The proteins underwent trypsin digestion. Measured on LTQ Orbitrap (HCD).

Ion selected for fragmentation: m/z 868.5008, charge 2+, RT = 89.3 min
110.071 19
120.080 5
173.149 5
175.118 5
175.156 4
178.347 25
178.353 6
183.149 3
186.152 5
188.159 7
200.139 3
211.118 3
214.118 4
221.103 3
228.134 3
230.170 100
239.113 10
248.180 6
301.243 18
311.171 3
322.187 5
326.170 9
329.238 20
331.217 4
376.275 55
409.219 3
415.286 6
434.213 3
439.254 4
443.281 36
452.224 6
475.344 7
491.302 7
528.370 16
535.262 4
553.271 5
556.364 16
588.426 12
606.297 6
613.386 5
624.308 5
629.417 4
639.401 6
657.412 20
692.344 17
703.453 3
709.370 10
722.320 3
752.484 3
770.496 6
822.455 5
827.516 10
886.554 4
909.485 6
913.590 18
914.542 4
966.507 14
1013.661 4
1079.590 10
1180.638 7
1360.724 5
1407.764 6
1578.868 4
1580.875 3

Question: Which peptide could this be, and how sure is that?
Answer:
1. (+229.16)-VNLTLGSIW(+31.99)DK(+229.16) (high)

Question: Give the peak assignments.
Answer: 200.139 [int NL-CO] | 228.134 [int NL] | 230.170 [intact tag] | 301.243 [a1] | 329.238 [b1] | 376.275 [y1] | 415.286 [a2] | 443.281 [b2] | 491.302 [y2] | 528.370 [a3] | 556.364 [b3] | 629.417 [a4] | 639.401 [b4-H2O] | 657.412 [b4] | 692.344 [y3-NH3] | 709.370 [y3] | 752.484 [b5-H2O] | 770.496 [b5] | 822.455 [y4] | 827.516 [b6] | 886.554 [a7] | 909.485 [y5] | 914.542 [b7] | 966.507 [y6] | 1079.590 [y7] | 1180.638 [y8] | 1360.724 [b10] | 1407.764 [y10]

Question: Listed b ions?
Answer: b1, b2, b3, b4, b5, b6, b7 and b10.